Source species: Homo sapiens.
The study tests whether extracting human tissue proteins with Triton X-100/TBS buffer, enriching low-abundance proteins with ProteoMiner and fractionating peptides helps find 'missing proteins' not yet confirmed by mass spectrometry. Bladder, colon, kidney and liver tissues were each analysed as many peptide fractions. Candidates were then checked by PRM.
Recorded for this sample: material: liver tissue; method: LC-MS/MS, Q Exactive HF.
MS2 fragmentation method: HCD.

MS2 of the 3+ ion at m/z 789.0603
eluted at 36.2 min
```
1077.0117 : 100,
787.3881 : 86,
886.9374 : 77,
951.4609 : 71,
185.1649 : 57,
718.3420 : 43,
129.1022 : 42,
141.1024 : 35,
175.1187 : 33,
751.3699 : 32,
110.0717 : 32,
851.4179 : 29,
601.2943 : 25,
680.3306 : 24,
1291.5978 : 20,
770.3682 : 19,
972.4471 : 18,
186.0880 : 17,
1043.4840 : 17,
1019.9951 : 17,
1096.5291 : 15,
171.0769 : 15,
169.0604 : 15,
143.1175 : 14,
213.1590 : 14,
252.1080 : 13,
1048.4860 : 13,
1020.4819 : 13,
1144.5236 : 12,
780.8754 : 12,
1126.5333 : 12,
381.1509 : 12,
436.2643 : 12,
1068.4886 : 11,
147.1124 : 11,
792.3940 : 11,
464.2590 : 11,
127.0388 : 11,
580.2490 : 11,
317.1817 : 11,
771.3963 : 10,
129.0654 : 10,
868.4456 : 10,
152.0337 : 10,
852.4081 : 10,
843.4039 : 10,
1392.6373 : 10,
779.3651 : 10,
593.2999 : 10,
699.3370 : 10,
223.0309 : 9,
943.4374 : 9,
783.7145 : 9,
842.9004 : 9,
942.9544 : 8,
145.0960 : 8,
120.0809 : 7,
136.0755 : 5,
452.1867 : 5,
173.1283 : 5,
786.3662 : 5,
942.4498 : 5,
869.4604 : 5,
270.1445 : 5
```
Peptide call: IVGGHEAQPHSRPYMASLQMR [0.99]
Molecular formula: C101H161N33O29S2
Calculated mass: 2364.1579 Da
Mass error: +0.5 ppm
Bonds covered: 10 of 20
Measured neutral mass: 2364.159 Da
Residues the ladder does not order: P9-R12, P13-M20
Assignments:
```
1077.0117 : 100 = y19^2,
787.3881 : 86 = y13^2,
886.9374 : 77 = y15^2,
951.4609 : 71 = y16^2,
185.1649 : 57 = a2,
718.3420 : 43 = y19^3,
129.1022 : 42 = none,
141.1024 : 35 = none,
175.1187 : 33 = y1,
751.3699 : 32 = none,
110.0717 : 32 = H immonium,
851.4179 : 29 = y14^2,
601.2943 : 25 = none,
680.3306 : 24 = none,
1291.5978 : 20 = none,
770.3682 : 19 = none,
972.4471 : 18 = none,
186.0880 : 17 = none,
1043.4840 : 17 = none,
1019.9951 : 17 = y17^2,
1096.5291 : 15 = y9,
171.0769 : 15 = none,
169.0604 : 15 = none,
143.1175 : 14 = none,
213.1590 : 14 = b2,
252.1080 : 13 = internal GGH,
1048.4860 : 13 = y18^2,
1020.4819 : 13 = none,
1144.5236 : 12 = none,
780.8754 : 12 = none,
1126.5333 : 12 = y20^2,
381.1509 : 12 = internal GGHE,
436.2643 : 12 = a5,
1068.4886 : 11 = y19-NH3^2,
147.1124 : 11 = none,
792.3940 : 11 = b8,
464.2590 : 11 = b5,
127.0388 : 11 = none,
580.2490 : 11 = none,
317.1817 : 11 = none,
771.3963 : 10 = none,
129.0654 : 10 = none,
868.4456 : 10 = none,
152.0337 : 10 = none,
852.4081 : 10 = none,
843.4039 : 10 = y14-NH3^2+i,
1392.6373 : 10 = none,
779.3651 : 10 = none,
593.2999 : 10 = b6,
699.3370 : 10 = y18^3,
223.0309 : 9 = none,
943.4374 : 9 = none,
783.7145 : 9 = none,
842.9004 : 9 = y14-NH3^2,
942.9544 : 8 = y16-NH3^2,
145.0960 : 8 = none,
120.0809 : 7 = none,
136.0755 : 5 = Y immonium,
452.1867 : 5 = none,
173.1283 : 5 = none,
786.3662 : 5 = none,
942.4498 : 5 = y16-H2O^2,
869.4604 : 5 = none,
270.1445 : 5 = none
```